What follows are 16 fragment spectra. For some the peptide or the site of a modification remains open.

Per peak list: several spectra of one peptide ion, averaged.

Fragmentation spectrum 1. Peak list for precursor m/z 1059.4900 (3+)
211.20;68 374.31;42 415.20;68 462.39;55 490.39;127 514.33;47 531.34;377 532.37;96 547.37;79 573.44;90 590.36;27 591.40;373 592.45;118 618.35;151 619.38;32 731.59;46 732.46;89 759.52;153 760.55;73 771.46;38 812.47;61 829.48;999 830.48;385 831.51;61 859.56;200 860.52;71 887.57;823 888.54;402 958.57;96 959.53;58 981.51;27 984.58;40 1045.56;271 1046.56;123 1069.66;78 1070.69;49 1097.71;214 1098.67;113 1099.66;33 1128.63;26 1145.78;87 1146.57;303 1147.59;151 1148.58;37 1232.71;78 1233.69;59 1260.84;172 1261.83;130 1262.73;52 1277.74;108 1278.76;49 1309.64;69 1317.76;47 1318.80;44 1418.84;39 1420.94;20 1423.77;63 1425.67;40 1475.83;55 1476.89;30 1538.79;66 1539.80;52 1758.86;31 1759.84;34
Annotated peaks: y_5 (531.34), y_6 +S (618.35), y_7 +N (732.46), y_8 +P (829.48), y_8^2+ (415.20), y_9 +E (958.57), y_10 +S (1045.56), y_11 +T (1146.57), y_12 +Y (1309.64), y_13 +N (1423.77), y_14 +D (1538.79), y_16 +GY (1758.86), y_21^2+ (1145.78), b_4 (490.39), b_5 +T (591.40), b_7 +PA (759.52), b_8 +Q (887.57), b_9 +P (984.58), b_10 +L (1097.71), b_11 +Y (1260.84), b_12 +G (1317.76), b_13 +T (1418.84), b_14 +G (1475.83), y_5-NH3 (514.33), y_8-NH3 (812.47), y_11-H2O (1128.63), b_3-NH3 (374.31), b_5-H2O (573.44), a_4 (462.39), a_7 (731.59), a_8 (859.56), a_10 (1069.66), y_5 M+1 (532.37), b_5 M+1 (592.45), y_6 M+1 (619.38), b_7 M+1 (760.55), y_8 M+1 (830.48), b_8 M+1 (888.54), y_9 M+1 (959.53), y_10 M+1 (1046.56), b_10 M+1 (1098.67), y_11 M+1 (1147.59), b_11 M+1 (1261.83), b_12 M+1 (1318.80), b_14 M+1 (1476.89), y_14 M+1 (1539.80), y_16 M+1 (1759.84)
Proposed peptide: RYAVTPAQPLYGTGYDNYTSEPNSPGDSR
Match probability: 0.99
Chemical formula: C138H202N38O49; Calculated monoisotopic mass: 3175.4483 Da; Explained intensity: 89%

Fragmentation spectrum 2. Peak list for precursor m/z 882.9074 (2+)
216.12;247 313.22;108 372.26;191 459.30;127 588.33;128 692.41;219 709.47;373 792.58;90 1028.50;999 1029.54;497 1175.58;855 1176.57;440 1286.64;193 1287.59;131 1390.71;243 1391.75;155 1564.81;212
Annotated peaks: y_6 (709.47), y_9 +FGD (1028.50), y_10 +F (1175.58), y_10^2+ (588.33), y_12 +SQ (1390.71), y_14 +SS (1564.81), y_6-NH3 (692.41), y_11-NH3 (1286.64), y_9 M+1 (1029.54), y_10 M+1 (1176.57), y_11-NH3 M+1 (1287.59), y_12 M+1 (1391.75)
Proposed peptide: SISSSQFFGDQASFEK
Match probability: 0.90
Chemical formula: C78H113N19O28; Calculated monoisotopic mass: 1763.8002 Da; Explained intensity: 85%

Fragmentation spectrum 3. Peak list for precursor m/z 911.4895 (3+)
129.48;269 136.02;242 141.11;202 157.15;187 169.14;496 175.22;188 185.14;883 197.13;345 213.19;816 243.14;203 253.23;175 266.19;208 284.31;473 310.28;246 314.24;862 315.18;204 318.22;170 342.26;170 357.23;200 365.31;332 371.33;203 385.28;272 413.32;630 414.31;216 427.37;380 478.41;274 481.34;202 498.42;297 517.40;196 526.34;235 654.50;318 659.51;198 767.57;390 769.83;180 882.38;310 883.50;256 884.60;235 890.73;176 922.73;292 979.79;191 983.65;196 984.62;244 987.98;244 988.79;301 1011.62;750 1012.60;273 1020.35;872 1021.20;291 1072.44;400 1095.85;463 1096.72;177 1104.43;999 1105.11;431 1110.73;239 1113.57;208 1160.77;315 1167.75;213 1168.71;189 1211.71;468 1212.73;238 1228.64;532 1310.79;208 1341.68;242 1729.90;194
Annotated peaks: y_4 (517.40), y_5 +H (654.50), y_6 +L (767.57), y_7 +D (882.38), y_8 +E (1011.62), y_9 +V (1110.73), y_10 +T (1211.71), y_11 +V (1310.79), y_15 (1729.90), y_18^2+ +PVL (1020.35), y_20^2+ +PA (1104.43), y_21^2+ +L (1160.77), b_2 +VL (213.19), b_3 +A (284.31), b_4 +E (413.32), b_5 +L (526.34), b_9 (890.73), b_19^2+ (983.65), y_3-H2O (371.33), b_3-H2O (266.19), a_2 (185.14), a_5 (498.42), b_4 M+1 (414.31), y_8 M+1 (1012.60), y_10 M+1 (1212.73)
Proposed peptide: VLAELPAPVLNGTM(ox)VTVEDLHQELK
Match probability: 0.99
Chemical formula: C121H202N30O39S; Calculated monoisotopic mass: 2731.4466 Da; Explained intensity: 48%

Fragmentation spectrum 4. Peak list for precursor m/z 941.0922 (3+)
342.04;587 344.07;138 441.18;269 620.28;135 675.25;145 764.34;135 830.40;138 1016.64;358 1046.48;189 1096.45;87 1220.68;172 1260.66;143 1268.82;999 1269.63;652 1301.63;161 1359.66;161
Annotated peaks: y_7 (830.40), y_22^2+ (1220.68), y_23^2+ +P (1268.82), b_10 (1046.48)
Proposed peptide: VGQPDEVSFSGASHPAN(deam)M(ox)YTQEDLPK
Match probability: 0.45
Could also be: VGQ(deam)PDEVSFSGASHPANM(ox)YTQEDLPK 0.10; VGQPDEVSFSGASHPANM(ox)YTQ(deam)EDLPK 0.05

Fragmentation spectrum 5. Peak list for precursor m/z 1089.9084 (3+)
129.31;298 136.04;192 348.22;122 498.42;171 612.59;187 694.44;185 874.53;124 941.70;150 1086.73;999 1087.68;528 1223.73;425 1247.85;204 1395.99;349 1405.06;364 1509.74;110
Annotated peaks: y_8 (874.53), y_10 +PD (1086.73), y_11 +H (1223.73), y_11^2+ (612.59), b_4 (498.42), b_24^2+ (1405.06), b_6-H2O^2+ (348.22), b_13-NH3 (1509.74), b_24-H2O^2+ (1395.99), a_1 or y_1-H2O (129.31), immonium Y (136.04), y_10 M+1 (1087.68)
Proposed peptide: RIVEQSVQENLTEYLELHPDVLDSILSK
Match probability: 0.60

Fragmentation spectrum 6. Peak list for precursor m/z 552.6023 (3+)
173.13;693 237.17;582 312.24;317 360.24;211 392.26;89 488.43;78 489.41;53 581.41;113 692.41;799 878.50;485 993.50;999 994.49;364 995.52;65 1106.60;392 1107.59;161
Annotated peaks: y_2 +HR (312.24), y_5 +GHW (692.41), y_7 +AD (878.50), y_8 +D (993.50), y_9 +I (1106.60), b_2 +TA (173.13), y_8-H2O^2+ (488.43), y_8 M+1 (994.49), y_9 M+1 (1107.59)
Proposed peptide: TALTYIDADGHWHR
Match probability: 0.90
Chemical formula: C74H106N22O22; Calculated monoisotopic mass: 1654.7852 Da; Explained intensity: 79%

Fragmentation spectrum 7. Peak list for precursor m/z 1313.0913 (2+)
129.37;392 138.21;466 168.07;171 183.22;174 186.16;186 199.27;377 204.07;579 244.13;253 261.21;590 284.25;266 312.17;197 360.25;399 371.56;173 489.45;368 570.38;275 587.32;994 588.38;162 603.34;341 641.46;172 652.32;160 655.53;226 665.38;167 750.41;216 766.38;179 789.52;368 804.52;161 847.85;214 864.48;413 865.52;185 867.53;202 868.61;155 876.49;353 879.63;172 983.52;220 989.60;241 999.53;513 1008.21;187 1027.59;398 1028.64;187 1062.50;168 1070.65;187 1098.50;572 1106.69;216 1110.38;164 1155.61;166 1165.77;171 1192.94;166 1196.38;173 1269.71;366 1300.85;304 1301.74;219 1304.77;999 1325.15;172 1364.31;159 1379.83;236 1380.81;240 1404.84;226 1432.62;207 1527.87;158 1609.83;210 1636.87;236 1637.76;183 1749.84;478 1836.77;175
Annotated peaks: y_2 +GK (204.07), y_3 +G (261.21), y_4 +V (360.25), y_5 +E (489.45), y_6 +N (603.34), y_7 +W (789.52), y_8 +S (876.49), y_9 +L (989.60), y_14 (1527.87), b_5 (587.32), b_6 +Y (750.41), b_7 +N (864.48), b_8 +Y (1027.59), b_9 +A (1098.50), b_10 +G (1155.61), b_11 +N (1269.71), b_12 +Y (1432.62), b_14 +GF (1636.87), b_15 +L (1749.84), b_16 +S (1836.77), y_2-H2O (186.16), y_3-NH3 (244.13), b_5-NH3 (570.38), a_8 (999.53), a_1 or y_1-H2O (129.37), b_5 M+1 (588.38), b_7 M+1 (865.52), b_8 M+1 (1028.64), b_14 M+1 (1637.76)
Proposed peptide: RNSNDYNYAGNYGFLSWNEVGGK
Match probability: 0.99
Chemical formula: C116H161N33O38; Calculated monoisotopic mass: 2624.1680 Da; Explained intensity: 55%

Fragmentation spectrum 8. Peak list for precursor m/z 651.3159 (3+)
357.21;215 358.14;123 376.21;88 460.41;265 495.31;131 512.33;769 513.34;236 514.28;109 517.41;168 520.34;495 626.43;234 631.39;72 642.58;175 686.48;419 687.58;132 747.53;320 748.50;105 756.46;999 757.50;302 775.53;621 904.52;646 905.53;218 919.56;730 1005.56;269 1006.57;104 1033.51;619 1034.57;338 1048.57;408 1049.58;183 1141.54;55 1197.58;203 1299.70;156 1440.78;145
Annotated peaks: y_4 (512.33), y_6 +MI (756.46), y_7 +Y (919.56), y_7^2+ (460.41), y_8 +E (1048.57), b_4 (520.34), b_7 +PSA (775.53), b_8 +E (904.52), b_9 +E (1033.51), b_9^2+ (517.41), b_12 +YMI (1440.78), y_4-NH3 (495.31), b_6-H2O (686.48), a_7 (747.53), a_9 (1005.56), a_11 (1299.70), b_3 or y_3-H2O (357.21), y_4 M+1 (513.34), b_6-H2O M+1 (687.58), y_6 M+1 (757.50), b_8 M+1 (905.53), b_9 M+1 (1034.57), y_8 M+1 (1049.58)
Proposed peptide: RSIYPSAEEYMIHAER
Match probability: 0.90
Chemical formula: C85H130N24O27S; Calculated monoisotopic mass: 1950.9258 Da; Explained intensity: 87%

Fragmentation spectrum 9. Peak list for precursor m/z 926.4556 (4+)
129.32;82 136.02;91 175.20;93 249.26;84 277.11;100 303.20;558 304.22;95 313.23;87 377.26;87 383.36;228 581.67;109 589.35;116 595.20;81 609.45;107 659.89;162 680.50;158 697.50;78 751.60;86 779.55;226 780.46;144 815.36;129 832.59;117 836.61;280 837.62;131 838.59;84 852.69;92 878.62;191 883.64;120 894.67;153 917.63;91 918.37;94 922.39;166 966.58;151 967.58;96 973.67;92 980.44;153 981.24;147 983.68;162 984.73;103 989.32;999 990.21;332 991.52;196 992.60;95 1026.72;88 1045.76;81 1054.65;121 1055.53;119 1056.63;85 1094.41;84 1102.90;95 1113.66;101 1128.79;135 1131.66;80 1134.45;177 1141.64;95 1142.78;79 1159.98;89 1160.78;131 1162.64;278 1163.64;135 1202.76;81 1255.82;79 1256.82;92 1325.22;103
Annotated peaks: y_1 +R (175.20), y_2 +Q (303.20), y_8 (966.58), y_10 +PV (1162.64), y_17^2+ (989.32), y_18^3+ +I (697.50), y_20^2+ +DN (1160.78), y_23^2+ +SNQ (1325.22), b_3 +RII (383.36), b_5 +PE (609.45), b_6 +A (680.50), b_7 +V (779.55), b_8 +G (836.61), b_9 +F (983.68), b_10 +A (1054.65), b_11 +S (1141.64), b_12 +N (1255.82), b_22^2+ (1202.76), a_7 (751.60), b_7 M+1 (780.46), b_8 M+1 (837.62), y_8 M+1 (967.58), b_9 M+1 (984.73), b_11 M+1 (1142.78), y_10 M+1 (1163.64)
Proposed peptide: RIIPEAVGFASNQDNIPNHSQN(deam)HPVNFSSLDQR
Match probability: 0.40
Could also be: RIIPEAVGFASNQDNIPNHSQ(deam)NHPVNFSSLDQR 0.25; RIIPEAVGFASNQDNIPN(deam)HSQNHPVNFSSLDQR 0.15; RIIPEAVGFASNQDN(deam)IPNHSQNHPVNFSSLDQR 0.05

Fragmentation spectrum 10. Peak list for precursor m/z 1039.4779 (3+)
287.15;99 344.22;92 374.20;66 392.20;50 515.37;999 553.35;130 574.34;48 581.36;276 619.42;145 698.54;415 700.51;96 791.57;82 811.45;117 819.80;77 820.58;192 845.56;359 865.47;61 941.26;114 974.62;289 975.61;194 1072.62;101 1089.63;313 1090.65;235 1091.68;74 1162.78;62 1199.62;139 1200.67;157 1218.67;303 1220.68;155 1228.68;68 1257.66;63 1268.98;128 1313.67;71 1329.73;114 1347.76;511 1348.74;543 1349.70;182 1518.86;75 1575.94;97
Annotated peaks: y_6 (698.54), y_7 +F (845.56), y_8 +E (974.62), y_9 +D (1089.63), y_10 +E (1218.67), y_11 +E (1347.76), y_25^2+ (1268.98), b_7 (581.36), b_13 (1199.62), b_15 +GG (1313.67), y_2-NH3 (287.15), y_10-H2O (1200.67), y_11-H2O (1329.73), y_23-H2O^2+ (1162.78), b_19-H2O^2+ (791.57), b_20-H2O^2+ (819.80), b_22-H2O^2+ (941.26), a_7 (553.35), a_14 (1228.68), y_8 M+1 (975.61), y_9 M+1 (1090.65), y_11 M+1 (1348.74)
Proposed peptide: SNGAGGHPPPPTEGGGGDGGIEEDEFAIPIER
Match probability: 0.90
Chemical formula: C132H198N38O50; Calculated monoisotopic mass: 3115.4119 Da; Explained intensity: 64%

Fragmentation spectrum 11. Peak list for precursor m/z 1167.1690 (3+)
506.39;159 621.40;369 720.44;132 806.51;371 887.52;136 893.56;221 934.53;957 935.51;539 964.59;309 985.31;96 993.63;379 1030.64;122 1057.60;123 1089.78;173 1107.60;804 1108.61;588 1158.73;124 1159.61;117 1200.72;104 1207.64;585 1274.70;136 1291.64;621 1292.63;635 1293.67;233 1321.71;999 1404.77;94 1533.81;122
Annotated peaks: y_4 (506.39), y_5 +N(deam) (621.40), y_6 +V (720.44), y_8 +NT (935.51), y_11 +DEI (1292.63), b_6 (806.51), b_7 +S (893.56), b_9 +VD (1107.60), b_11 +VD (1321.71), b_13 +PD (1533.81), y_9-H2O (1030.64), a_8 (964.59), b_9 M+1 (1108.61), y_11 M+1 (1293.67)
Proposed peptide: RLDEYESVDVDPDAM(ox)DNNIDEINTVN(deam)EDSR
Match probability: 0.75
Could also be: RLDEYESVDVDPDAM(ox)DNN(deam)IDEINTVNEDSR 0.05; RLDEYESVDVDPDAM(ox)DN(deam)NIDEINTVNEDSR 0.05

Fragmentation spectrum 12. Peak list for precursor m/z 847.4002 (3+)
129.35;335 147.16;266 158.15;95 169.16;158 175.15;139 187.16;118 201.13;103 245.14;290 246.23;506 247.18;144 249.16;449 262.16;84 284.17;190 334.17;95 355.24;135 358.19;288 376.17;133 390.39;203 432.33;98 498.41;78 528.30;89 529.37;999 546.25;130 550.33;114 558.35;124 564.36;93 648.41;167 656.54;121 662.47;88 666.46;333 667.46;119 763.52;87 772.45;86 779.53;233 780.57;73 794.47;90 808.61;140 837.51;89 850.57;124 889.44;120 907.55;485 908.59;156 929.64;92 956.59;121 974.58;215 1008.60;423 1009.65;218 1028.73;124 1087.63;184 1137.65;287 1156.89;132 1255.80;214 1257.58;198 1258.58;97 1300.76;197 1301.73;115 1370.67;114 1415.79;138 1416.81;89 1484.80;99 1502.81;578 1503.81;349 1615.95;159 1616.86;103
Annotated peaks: y_1 +K (147.16), y_2 +V (246.23), y_4 +AD (432.33), y_5 +P (529.37), y_6 +H (666.46), y_7 +L (779.53), y_7^2+ (390.39), y_8 +A (850.57), y_9 +G (907.55), y_10 +T (1008.60), y_11 +E (1137.65), y_12 +Y (1300.76), y_13 +D (1415.79), y_14 +S (1502.81), y_15 +I (1615.95), y_17^2+ +EL (929.64), b_2 +TF (249.16), y_6-H2O (648.41), y_14-H2O (1484.80), b_5-H2O (550.33), y_15^2+ or b_14-H2O^2+ (808.61), y_6 M+1 (667.46), y_7 M+1 (780.57), y_9 M+1 (908.59), y_10 M+1 (1009.65), y_12 M+1 (1301.73), y_13 M+1 (1416.81), y_14 M+1 (1503.81), y_15 M+1 (1616.86)
Proposed peptide: TFTSMDELISDYETGALHPADVK
Match probability: 0.99
Chemical formula: C111H170N26O40S; Calculated monoisotopic mass: 2539.1788 Da; Explained intensity: 60%

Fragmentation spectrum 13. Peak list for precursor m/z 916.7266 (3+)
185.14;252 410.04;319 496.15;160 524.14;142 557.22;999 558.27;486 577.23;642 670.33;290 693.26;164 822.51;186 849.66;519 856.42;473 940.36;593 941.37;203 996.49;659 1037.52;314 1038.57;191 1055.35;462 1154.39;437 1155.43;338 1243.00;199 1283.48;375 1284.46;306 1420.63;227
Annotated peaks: y_5 (577.23), y_8 +TFD (940.36), y_9 +D (1055.35), y_10 +V (1154.39), y_11 +E (1283.48), y_12 +H (1420.63), y_17^2+ (996.49), y_8 M+1 (941.37), y_10 M+1 (1155.43), y_11 M+1 (1284.46)
Proposed peptide: TVFM(ox)DM(ox)LVEQ(deam)THEVDTFDSEGER
Match probability: 0.90
Chemical formula: C115H174N28O46S2; Calculated monoisotopic mass: 2747.1578 Da; Explained intensity: 47%

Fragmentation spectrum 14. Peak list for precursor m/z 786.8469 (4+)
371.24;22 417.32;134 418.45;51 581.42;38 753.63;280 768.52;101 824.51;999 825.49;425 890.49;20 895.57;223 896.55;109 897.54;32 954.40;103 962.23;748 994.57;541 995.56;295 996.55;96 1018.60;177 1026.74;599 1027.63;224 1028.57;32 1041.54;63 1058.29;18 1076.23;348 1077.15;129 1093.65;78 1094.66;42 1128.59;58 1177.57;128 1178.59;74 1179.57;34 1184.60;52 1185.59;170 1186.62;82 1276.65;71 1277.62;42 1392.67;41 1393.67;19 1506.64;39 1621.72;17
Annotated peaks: y_5 (417.32), y_11 (1177.57), y_12 +V (1276.65), y_14 +DD (1506.64), y_15 +D (1621.72), y_18^2+ +DGE (962.23), y_19^2+ +E (1026.74), y_20^2+ +V (1076.23), b_8 (824.51), b_10 +VA (994.57), b_11 +V (1093.65), y_22-H2O^3+ (768.52), b_15-H2O^2+ (753.63), a_9 or y_17-H2O^2+ (895.57), y_5 M+1 (418.45), b_8 M+1 (825.49), b_10 M+1 (995.56), b_11 M+1 (1094.66), y_11 M+1 (1178.59), y_12 M+1 (1277.62)
Proposed peptide: SPRPEDAAVAVEDGEDDDVC(cam)EAERDAAAGK
Match probability: 0.90
Chemical formula: C125H198N38O55S; Calculated monoisotopic mass: 3143.3585 Da; Explained intensity: 77%

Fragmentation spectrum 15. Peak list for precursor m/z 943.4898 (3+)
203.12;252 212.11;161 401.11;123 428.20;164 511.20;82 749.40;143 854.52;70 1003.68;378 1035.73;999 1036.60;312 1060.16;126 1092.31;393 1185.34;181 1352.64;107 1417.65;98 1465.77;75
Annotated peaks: y_7 (749.40), y_19^2+ (1035.73), y_20^2+ +L (1092.31), y_21^2+ +W (1185.34), a_2 (203.12)
Proposed peptide: VMQTWLPASTALLEMM(ox)IFHLPSPAK
Match probability: 0.30
Could also be: VMQTWLPASTALLEM(ox)MIFHLPSPAK 0.30

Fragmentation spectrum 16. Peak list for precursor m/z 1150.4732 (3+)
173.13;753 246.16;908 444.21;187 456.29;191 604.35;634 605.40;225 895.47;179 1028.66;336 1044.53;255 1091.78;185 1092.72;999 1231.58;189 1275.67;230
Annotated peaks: y_2 +AR (246.16), y_5 +NED (604.35), b_4 (444.21), a_2 (173.13), y_5 M+1 (605.40)
Proposed peptide: SLNESEDVDVDPHAMDNNIDEM(ox)EMVNEDAR
Match probability: 0.25
Could also be: SLNESEDVDVDPHAM(ox)DNNIDEMEMVNEDAR 0.15; SLNESEDVDVDPHAMDNNIDEMEM(ox)VNEDAR 0.15

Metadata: The sample material stems from Zea mays. Fragmentation: HCD. MS2 resolution: low (0.5 m/z tolerance).